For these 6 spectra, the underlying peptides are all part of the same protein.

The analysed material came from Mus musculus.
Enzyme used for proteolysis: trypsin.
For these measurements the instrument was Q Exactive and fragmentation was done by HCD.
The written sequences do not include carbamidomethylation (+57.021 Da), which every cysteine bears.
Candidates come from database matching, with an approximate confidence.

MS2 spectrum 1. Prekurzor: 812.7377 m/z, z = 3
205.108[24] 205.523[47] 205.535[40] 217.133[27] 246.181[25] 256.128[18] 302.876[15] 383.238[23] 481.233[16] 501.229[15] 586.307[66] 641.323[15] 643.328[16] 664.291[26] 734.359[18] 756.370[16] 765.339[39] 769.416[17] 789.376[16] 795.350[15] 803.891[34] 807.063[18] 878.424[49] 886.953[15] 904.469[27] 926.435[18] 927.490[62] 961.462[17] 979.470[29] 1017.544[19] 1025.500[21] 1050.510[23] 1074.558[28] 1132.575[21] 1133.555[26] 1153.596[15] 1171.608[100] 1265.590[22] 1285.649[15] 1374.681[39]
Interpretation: KDAGEYTITATNPFGTKEEHVK (confidence 99%)
Labelled peaks: 246.181 y2, 383.238 y3, 481.233 b9-18^2, 501.229 b5, 586.307 y10^2, 641.323 y5, 643.328 y11^2, 664.291 b6, 765.339 b7, 769.416 y6, 807.063 parent-17^3, 878.424 b8, 886.953 y16^2, 927.490 y8, 961.462 b9-18, 979.470 b9, 1050.510 b10, 1074.558 y9, 1153.596 y10-18, 1171.608 y10, 1265.590 b12, 1285.649 y11

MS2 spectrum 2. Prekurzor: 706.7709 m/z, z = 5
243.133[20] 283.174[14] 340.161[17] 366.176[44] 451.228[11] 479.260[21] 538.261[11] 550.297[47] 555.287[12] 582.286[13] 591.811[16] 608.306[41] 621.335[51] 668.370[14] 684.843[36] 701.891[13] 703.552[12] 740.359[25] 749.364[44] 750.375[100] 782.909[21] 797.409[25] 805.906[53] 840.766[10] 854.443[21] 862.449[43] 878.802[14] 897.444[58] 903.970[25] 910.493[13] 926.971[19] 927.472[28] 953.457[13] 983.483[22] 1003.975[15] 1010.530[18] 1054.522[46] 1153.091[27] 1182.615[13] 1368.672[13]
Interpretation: VHELAAEFISKPQNLEILEGEKAEFVCTISK (confidence 99%)
Labelled peaks: 243.133 int(EL), 340.161 int(PQN), 366.176 b3, 451.228 int(HELA), 479.260 b4, 550.297 b5, 582.286 int(PQNLE), 591.811 y10^2, 608.306 y5, 621.335 b6, 684.843 y12^2, 740.359 y13-18^2, 749.364 y13^2, 750.375 b7, 782.909 b14^2, 805.906 y14^2, 840.766 y22^3, 854.443 y7, 862.449 y15^2, 897.444 b8, 903.970 b16^2, 926.971 y16^2, 927.472 y16^2 M+1, 983.483 y8, 1010.530 b9, 1054.522 y9, 1153.091 y20^2, 1182.615 y10, 1368.672 y12

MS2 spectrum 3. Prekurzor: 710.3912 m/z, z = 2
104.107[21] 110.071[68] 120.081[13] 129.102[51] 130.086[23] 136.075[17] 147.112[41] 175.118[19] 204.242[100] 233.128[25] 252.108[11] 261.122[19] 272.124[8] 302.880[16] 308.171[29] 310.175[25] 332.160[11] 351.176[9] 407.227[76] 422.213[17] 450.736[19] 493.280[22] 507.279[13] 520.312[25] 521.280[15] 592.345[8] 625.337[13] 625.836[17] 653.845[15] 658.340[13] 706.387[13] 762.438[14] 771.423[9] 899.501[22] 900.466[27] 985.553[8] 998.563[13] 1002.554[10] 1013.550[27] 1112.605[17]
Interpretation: IGHNVHLELPYK (confidence 99%)
Labelled peaks: 110.071 immonium H, 129.102 y1-18, 130.086 y1-17, 136.075 immonium Y, 147.112 y1, 233.128 int(PY-28), 252.108 int(HN), 261.122 int(PY), 308.171 b3, 310.175 y2, 351.176 int(HNV), 407.227 y3, 422.213 b4, 450.736 b8^2, 507.279 b9^2, 520.312 y4, 521.280 b5, 625.337 y10^2, 625.836 y10^2 M+1, 653.845 y11^2, 658.340 b6, 762.438 y6, 771.423 b7, 899.501 y7, 900.466 b8, 985.553 a9, 998.563 y8, 1013.550 b9, 1112.605 y9

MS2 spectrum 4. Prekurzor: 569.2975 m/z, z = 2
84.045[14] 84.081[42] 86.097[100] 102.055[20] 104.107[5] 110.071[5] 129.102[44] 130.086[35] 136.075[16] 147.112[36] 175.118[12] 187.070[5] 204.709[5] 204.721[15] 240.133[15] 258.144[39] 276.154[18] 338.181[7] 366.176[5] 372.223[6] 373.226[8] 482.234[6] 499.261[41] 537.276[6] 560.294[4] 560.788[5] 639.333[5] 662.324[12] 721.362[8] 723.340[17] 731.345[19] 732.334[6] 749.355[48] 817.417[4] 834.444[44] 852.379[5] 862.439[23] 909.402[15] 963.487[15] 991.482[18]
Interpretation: RLNDYSIEK (confidence 99%)
Labelled peaks: 84.045 immonium E-18, 84.081 immonium K-17, 86.097 immonium L/I, 102.055 immonium E, 129.102 y1-18, 130.086 y1-17, 136.075 immonium Y, 147.112 y1, 258.144 y2-18, 276.154 y2, 366.176 b6-18^2, 482.234 b4-17, 499.261 b4, 560.294 parent-18^2, 560.788 parent-17^2, 639.333 y5, 662.324 b5, 721.362 a6, 731.345 b6-18, 732.334 b6-17, 749.355 b6, 834.444 a7, 862.439 b7, 963.487 a8, 991.482 b8
Probably co-isolated: GGLGEGEYAQR [z=2] - 175.118 y1, 537.276 y4, 723.340 y6, 852.379 y7, 909.402 y8

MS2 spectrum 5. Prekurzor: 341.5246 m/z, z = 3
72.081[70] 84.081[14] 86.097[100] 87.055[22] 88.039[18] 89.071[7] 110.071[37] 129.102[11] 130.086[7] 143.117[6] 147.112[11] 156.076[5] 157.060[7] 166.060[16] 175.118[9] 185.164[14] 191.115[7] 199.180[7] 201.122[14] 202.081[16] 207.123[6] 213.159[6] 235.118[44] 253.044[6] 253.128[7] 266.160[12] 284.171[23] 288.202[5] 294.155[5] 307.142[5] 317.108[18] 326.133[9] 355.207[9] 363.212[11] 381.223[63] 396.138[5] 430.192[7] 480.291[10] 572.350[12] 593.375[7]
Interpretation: NSDIIVPHK (confidence 99%)
Labelled peaks: 72.081 immonium V, 84.081 immonium K-17, 86.097 immonium L/I, 87.055 a1, 88.039 immonium D, 110.071 immonium H, 129.102 y1-18, 130.086 y1-17, 147.112 y1, 185.164 int(IV-28), 191.115 y3^2, 202.081 b2, 207.123 int(PH-28), 213.159 int(IV), 235.118 int(PH), 266.160 y2-18, 284.171 y2, 317.108 b3, 363.212 y3-18, 381.223 y3, 430.192 b4, 480.291 y4, 593.375 y5

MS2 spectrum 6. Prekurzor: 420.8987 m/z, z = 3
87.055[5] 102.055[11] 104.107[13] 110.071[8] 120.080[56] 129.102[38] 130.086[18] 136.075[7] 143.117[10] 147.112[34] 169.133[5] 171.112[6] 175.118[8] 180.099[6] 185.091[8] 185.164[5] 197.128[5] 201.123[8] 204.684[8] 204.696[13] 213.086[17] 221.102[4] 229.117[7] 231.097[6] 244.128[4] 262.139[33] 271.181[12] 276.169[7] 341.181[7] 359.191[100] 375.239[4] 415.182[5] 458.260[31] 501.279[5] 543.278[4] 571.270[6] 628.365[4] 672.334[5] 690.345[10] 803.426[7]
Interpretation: FKVEEGIVPDK (confidence 99%)
Labelled peaks: 102.055 immonium E, 120.080 immonium F, 129.102 y1-18, 130.086 y1-17, 143.117 int(GI-28), 147.112 y1, 169.133 int(VP-28), 171.112 int(GI), 180.099 y3^2, 185.091 int(PD-28), 197.128 int(VP), 201.123 int(VE-28), 213.086 int(PD), 229.117 int(VE), 244.128 y2-18, 262.139 y2, 276.169 b2, 341.181 y3-18, 359.191 y3, 375.239 b3, 415.182 int(VEEG), 458.260 y4, 628.365 y6, 672.334 b6-18, 690.345 b6, 803.426 b7

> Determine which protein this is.
Titin (Ttn, A2ASS6).